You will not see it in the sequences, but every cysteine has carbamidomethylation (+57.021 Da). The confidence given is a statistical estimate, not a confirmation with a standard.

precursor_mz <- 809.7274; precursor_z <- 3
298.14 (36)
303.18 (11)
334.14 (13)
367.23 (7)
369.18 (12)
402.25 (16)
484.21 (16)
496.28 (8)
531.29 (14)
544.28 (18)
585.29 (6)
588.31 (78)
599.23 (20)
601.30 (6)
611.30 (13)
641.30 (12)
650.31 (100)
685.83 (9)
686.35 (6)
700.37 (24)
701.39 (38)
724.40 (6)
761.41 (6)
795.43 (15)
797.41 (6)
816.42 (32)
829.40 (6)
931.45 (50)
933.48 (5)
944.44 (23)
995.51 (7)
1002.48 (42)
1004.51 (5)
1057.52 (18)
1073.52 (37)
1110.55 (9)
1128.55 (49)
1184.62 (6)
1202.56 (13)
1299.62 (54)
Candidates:
- FGEPIGVEDLAPEAADDLGEVQR [confident, 99%]
Modifications: none | Molecular formula: C105H163N27O39 | Error: +0.1 ppm | Backbone bonds with an ion: 18 of 22 | Species: Myxococcus xanthus | Observed mass: 2426.160 Da
Identified fragments:
m/z 650.31: y12²⁺
m/z 588.31: y5
m/z 1299.62: y12
m/z 931.45: y8
m/z 1128.55: b11
m/z 1002.48: y9
m/z 701.39: y6
m/z 1073.52: y10
m/z 298.14: int(APE)
m/z 816.42: y7
m/z 700.37: b7
m/z 944.44: b9
m/z 599.23: int(PEAADD)
m/z 1057.52: b10
m/z 544.28: b5
m/z 484.21: int(PEAAD)
m/z 402.25: y3
m/z 531.29: y4
m/z 1202.56: y11
m/z 611.30: int(PIGVED)
m/z 334.14: b3
m/z 369.18: int(APEA)
m/z 641.30: y12-H2O²⁺
m/z 303.18: y2
m/z 1110.55: b11-H2O
m/z 685.83: y13²⁺
m/z 496.28: int(PIGVE)
m/z 367.23: int(PIGV)
m/z 829.40: b8
m/z 601.30: b6

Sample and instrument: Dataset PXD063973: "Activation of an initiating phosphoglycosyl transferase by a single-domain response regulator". The biological material was derived from Myxococcus xanthus DK 1622. Sample details: strain: DK1622 background; material: cells. Proteolytic enzyme: trypsin. Instrument = Orbitrap Exploris 480; fragmentation = HCD.